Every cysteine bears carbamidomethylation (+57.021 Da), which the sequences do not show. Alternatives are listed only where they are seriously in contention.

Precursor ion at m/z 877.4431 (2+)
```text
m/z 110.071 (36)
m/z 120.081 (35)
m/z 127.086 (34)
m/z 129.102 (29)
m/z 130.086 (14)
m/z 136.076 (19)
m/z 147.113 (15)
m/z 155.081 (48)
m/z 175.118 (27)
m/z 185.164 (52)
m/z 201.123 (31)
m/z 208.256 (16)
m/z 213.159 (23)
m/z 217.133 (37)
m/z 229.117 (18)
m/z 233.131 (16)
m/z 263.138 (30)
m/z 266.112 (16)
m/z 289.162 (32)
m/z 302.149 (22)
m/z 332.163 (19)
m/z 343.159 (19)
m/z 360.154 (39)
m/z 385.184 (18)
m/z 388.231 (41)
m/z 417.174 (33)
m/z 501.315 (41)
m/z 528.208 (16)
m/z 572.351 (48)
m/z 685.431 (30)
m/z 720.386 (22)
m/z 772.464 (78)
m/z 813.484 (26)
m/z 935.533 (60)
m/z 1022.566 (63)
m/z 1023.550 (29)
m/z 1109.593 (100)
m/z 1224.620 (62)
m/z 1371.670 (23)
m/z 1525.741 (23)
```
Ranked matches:
1. VEGPFDSSYSLALVNR (confident)
PTMs: none
Calculated mass: 1752.8683 Da
Mass error: +1.9 ppm
Measured neutral mass: 1752.872 Da
Stretches of unproven order: V1-E2, G3-P4
Assigned peaks:
- 120.081: F immonium
- 127.086: internal GP-CO
- 136.076: Y immonium
- 155.081: internal GP
- 175.118: y_1
- 185.164: internal LV-CO
- 201.123: a_2
- 213.159: internal LV
- 229.117: b_2
- 289.162: y_2
- 302.149: internal GPF
- 360.154: internal PFD
- 388.231: y_3
- 417.174: internal GPFD
- 501.315: y_4
- 572.351: y_5
- 685.431: y_6
- 772.464: y_7
- 935.533: y_8
- 1022.566: y_9
- 1109.593: y_10
- 1224.620: y_11
- 1371.670: y_12
- 1525.741: y_14

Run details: The sample was digested using trypsin. Note that the data were acquired on Q Exactive with HCD fragmentation.